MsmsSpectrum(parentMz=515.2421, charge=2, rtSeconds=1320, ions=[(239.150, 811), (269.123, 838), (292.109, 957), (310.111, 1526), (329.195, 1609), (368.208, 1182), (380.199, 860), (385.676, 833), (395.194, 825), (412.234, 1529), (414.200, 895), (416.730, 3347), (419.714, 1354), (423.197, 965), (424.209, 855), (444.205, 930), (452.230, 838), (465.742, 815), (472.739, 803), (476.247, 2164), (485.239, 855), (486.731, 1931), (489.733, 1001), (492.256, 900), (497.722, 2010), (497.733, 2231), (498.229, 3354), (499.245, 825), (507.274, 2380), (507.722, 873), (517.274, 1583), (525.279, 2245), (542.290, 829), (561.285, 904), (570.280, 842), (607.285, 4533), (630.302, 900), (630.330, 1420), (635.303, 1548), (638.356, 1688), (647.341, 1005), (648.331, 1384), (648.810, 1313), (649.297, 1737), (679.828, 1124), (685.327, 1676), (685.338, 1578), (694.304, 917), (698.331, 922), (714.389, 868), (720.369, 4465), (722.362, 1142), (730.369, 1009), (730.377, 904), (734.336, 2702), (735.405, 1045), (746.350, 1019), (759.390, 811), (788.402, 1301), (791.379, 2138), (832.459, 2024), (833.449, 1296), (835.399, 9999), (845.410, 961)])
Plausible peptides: unidentified

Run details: Organism(s): Phocaeicola dorei CL02T00C15. The enzyme used for digestion was trypsin. Analysis was carried out on timsTOF Pro.